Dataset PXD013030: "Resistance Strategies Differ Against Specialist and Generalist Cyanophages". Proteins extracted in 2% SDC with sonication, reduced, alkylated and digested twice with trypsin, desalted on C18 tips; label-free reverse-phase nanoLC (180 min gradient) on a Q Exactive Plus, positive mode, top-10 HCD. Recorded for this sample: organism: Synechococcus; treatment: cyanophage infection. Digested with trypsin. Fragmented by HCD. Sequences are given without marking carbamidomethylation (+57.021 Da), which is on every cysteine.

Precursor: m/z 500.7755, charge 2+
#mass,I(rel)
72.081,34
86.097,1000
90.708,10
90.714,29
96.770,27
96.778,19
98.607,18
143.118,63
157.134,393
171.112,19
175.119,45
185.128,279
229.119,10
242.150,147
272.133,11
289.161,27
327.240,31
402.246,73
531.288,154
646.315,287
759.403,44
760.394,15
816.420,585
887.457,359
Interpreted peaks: 86.097 = imm L/I | 816.420 = y7 | 157.134 = a2 | 887.457 = y8 | 646.315 = y5 | 185.128 = b2 | 531.288 = y4 | 242.150 = b3 | 402.246 = y3 | 143.118 = internal-GL-28 | 175.119 = y1 | 759.403 = y6 | 289.161 = y2 | 171.112 = internal-GL | 272.133 = y2-17 | 229.119 = internal-LD
Rank 1: IAGLDEINR
P(correct): 0.70
Lower-ranked matches: IAGIDEINR - 0.25
I/L variants: identical fragment masses.
Measured neutral mass: 999.536 Da